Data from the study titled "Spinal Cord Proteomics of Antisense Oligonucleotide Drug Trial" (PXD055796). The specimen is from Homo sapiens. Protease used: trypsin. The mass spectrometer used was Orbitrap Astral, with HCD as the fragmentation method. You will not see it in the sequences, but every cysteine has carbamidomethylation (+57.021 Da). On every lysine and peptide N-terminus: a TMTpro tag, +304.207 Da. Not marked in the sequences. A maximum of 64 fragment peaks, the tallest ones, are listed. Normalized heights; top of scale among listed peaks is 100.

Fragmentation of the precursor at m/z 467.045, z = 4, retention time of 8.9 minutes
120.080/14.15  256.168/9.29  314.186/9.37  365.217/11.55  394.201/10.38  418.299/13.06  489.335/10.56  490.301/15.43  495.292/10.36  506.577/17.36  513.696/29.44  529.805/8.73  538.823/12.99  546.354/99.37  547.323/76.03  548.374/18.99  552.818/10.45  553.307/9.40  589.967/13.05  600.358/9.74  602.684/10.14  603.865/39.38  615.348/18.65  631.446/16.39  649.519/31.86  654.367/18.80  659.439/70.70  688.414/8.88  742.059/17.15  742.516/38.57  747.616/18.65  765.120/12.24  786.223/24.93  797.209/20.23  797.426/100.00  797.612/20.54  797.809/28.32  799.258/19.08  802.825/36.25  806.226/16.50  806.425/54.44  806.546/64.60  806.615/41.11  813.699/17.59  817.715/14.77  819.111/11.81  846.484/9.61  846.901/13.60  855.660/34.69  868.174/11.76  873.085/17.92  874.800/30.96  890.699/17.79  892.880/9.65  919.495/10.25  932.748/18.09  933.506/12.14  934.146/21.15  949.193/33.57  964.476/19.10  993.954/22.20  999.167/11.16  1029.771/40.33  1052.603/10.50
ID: LAGIINFQRPK, probability 99%
Formula: C74[13C]14H147N19[15N]4O20
Bond coverage: 7 of 10
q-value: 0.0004
Protein: 26S proteasome non-ATPase regulatory subunit 12 (PSMD12, O00232)
Neutral mass: 1864.151 Da
Order not shown by the fragments: F7-R9, P10-K11
Peaks accounted for: 120.080 = immonium F; 365.217 = y6+++; 418.299 = b1+; 489.335 = b2+; 490.301 = y5++; 546.354 = b3+; 547.323 = y6++; 548.374 = y2+; 603.865 = y7++; 631.446 = a4+; 659.439 = b4+